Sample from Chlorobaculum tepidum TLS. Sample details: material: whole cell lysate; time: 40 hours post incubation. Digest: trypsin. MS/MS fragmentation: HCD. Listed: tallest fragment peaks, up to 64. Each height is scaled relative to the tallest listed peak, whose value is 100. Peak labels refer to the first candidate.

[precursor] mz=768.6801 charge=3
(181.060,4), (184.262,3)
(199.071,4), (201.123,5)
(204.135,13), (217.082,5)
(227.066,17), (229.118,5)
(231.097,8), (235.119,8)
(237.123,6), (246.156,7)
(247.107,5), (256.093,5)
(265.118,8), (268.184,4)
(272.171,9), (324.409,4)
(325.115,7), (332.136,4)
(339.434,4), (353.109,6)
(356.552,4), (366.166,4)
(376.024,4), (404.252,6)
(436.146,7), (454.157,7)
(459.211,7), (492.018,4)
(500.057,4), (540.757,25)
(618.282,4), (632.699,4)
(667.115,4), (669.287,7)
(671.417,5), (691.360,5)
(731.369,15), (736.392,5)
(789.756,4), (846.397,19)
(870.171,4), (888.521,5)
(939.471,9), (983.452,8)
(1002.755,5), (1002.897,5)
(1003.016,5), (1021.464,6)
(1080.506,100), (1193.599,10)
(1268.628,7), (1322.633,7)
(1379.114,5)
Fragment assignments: 246.156 y2; 618.282 y5; 731.369 y6; 846.397 y7; 983.452 y8; 1080.506 y9; 540.757 y9++; 1193.599 y10; 1322.633 y11; 227.066 b2-H2O; 217.082 a2; 201.123 internal EV-CO; 229.118 internal EV; 231.097 internal TE; 235.119 internal PH; 237.123 internal TY-CO; 247.107 internal TY-H2O; 265.118 internal TY; 366.166 internal TYT; 459.211 internal TEVE
Match: EDGSTYTEVEIPHDLENEAR
Probability: 90%
PTMs: none
Chemical formula: C96H146N26O40
Theoretical neutral mass: 2303.0190 Da
Precursor neutral mass: 2303.018 Da